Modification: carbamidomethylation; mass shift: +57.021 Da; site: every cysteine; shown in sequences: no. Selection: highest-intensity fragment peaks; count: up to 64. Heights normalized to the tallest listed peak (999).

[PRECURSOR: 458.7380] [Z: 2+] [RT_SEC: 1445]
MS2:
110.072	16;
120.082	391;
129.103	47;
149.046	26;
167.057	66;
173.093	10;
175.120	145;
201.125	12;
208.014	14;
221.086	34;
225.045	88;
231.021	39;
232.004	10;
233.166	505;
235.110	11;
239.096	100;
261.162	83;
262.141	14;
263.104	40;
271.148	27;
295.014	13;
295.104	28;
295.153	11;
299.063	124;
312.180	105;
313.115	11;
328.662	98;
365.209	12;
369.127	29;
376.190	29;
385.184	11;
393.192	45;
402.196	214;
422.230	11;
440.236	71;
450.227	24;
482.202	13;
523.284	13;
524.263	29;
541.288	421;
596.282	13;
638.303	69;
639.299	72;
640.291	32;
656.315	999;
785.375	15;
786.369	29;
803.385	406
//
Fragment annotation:
175.120  y1 +R
312.180  y2 +H
440.236  y3 +Q
541.288  y4 +T
271.148  y4^2
656.315  y5 +D
328.662  y5^2
803.385  y6 +F
402.196  y6^2
261.162  b2 +LF
376.190  b3 +D
295.153  y2-17
422.230  y3-18
524.263  y4-17
262.141  y4-18^2
638.303  y5-18
785.375  y6-18
393.192  y6-18^2
233.166  a2
450.227  parent-17^2
235.110  internal FD-28
263.104  internal FD
482.202  internal DTQH
110.072  immonium H
120.082  immonium F
Peptide candidates:
1. LFDTQHR (99%)
Molecular formula: C40H61N13O12
Monoisotopic mass: 915.4563 Da
Mass error: +5.6 ppm
From protein: tRNA wybutosine-synthesizing protein 2 homolog (TRMT12, Q53H54)
Position in protein: 42-48
Organism: Homo sapiens
Observed mass: 915.461 Da

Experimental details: The specimen is from Homo sapiens. Proteins were digested with trypsin. Fragmentation was carried out by HCD.